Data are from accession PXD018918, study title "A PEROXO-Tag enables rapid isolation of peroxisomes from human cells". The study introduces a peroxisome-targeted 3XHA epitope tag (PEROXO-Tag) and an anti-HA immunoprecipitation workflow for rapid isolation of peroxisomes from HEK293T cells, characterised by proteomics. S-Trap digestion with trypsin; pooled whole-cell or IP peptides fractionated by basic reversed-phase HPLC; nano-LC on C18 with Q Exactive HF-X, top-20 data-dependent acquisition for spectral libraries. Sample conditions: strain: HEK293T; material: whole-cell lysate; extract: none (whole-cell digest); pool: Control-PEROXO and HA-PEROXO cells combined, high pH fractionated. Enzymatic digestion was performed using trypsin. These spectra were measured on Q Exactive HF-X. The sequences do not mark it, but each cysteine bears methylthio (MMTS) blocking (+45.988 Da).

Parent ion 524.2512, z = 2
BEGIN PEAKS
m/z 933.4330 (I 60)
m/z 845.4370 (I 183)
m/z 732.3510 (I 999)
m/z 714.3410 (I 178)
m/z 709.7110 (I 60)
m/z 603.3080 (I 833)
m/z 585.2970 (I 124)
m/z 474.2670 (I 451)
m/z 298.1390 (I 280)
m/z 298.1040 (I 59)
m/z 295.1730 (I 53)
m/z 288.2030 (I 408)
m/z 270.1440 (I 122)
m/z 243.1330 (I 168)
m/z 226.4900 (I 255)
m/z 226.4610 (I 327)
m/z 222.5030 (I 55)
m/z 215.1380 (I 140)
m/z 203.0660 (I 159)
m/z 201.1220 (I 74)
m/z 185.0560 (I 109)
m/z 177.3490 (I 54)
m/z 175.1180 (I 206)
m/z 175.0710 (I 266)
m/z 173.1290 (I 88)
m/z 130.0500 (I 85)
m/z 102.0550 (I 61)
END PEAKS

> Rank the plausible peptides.
1. DSLEEGELR, 99%

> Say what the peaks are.
y1: 175.12
y2: 288.20
y4: 474.27
y5: 603.31
y6: 732.35
y7: 845.44
b2: 203.07
y5-H2O: 585.30
y6-H2O: 714.34
b2-H2O: 185.06
b3-H2O: 298.14
a2: 175.07
int SL-CO: 173.13
int SL: 201.12
int LE-CO: 215.14
int LE: 243.13
imm(E): 102.06

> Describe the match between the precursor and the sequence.
The error is -0.2 ppm relative to the theoretical m/z of 524.2513.